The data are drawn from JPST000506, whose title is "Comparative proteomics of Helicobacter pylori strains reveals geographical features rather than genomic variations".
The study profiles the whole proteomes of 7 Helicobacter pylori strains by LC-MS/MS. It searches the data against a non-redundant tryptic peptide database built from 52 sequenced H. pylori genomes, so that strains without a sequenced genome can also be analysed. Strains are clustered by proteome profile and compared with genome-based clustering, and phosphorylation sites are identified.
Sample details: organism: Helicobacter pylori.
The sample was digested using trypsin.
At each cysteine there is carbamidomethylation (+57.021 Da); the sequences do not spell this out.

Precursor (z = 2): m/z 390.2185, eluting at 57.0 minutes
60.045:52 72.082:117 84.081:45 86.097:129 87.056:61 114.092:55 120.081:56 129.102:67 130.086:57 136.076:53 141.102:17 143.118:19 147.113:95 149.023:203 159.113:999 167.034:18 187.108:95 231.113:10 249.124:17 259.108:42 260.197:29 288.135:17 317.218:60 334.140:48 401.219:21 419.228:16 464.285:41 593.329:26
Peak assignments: 60.045 = a1, 72.082 = immonium V, 84.081 = immonium K-17, 86.097 = immonium L/I, 120.081 = immonium F, 129.102 = y1-18, 130.086 = y1-17, 147.113 = y1, 159.113 = a2, 187.108 = b2, 260.197 = y2, 317.218 = y3, 334.140 = EFG internal, 464.285 = y4, 593.329 = y5
First choice: SVEFGIK [0.99]
PTMs: none | Calculated monoisotopic mass: 778.4225 Da | Precursor error: -0.1 ppm | Explained intensity: 78% | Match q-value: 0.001 | Measured neutral mass: 778.422 Da